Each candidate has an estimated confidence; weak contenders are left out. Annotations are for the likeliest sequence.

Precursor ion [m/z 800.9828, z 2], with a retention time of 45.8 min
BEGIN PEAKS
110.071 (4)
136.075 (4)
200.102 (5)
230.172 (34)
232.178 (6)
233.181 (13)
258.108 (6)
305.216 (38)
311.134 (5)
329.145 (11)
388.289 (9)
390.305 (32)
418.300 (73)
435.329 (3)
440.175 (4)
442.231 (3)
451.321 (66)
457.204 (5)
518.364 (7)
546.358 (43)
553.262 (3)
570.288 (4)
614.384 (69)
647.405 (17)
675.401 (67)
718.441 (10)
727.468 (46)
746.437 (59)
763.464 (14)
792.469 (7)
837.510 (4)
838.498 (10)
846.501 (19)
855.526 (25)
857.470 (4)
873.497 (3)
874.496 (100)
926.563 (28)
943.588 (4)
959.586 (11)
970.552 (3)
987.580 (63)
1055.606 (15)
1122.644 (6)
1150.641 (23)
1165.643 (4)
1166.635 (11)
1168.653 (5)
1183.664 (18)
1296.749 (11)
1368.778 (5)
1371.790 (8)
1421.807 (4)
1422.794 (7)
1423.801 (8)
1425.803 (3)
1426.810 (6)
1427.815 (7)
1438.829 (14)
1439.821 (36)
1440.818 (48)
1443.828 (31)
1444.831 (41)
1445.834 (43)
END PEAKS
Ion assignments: immonium Y at 136.08, internal AQ at 200.10, internal QE at 258.11, intact tag at 305.22, internal QEA-18 at 311.13, internal QEA at 329.15, a1 at 390.31, b1 at 418.30, internal EAQL at 442.23, y1 at 451.32, internal QEAQ at 457.20, a2 at 518.36, b2 at 546.36, y2 at 614.38, a3 at 647.41, b3 at 675.40, a4 at 718.44, y3 at 727.47, b4 at 746.44, prec-17^2 at 792.47, y4-18 at 837.51, y4-17 at 838.50, a5 at 846.50, y4 at 855.53, b5-17 at 857.47, b5 at 874.50, y5 at 926.56, a6 at 959.59, b6-17 at 970.55, b6 at 987.58, y6 at 1055.61, a7 at 1122.64, b7 at 1150.64, y7-17 at 1166.64, y7 at 1183.66
Interpretation: (+304.21)-LQEAQLYK(+304.21)
Est. probability: 0.99
Modified residues: a TMTpro tag on the N-terminus and a TMTpro tag on K8
Calculated mass: 1599.9481 Da
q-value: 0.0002
From protein: Tetratricopeptide repeat protein 9C (TTC9C, Q8N5M4)
Location: 5-12
Organism: Homo sapiens
Observed mass: 1599.951 Da
Order taken from the database: none

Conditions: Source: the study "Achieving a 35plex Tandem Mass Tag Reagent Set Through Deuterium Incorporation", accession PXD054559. Organism of origin: Homo sapiens. Experimental condition: material: cells. Peptides were generated by digestion with trypsin. Fragmentation by HCD.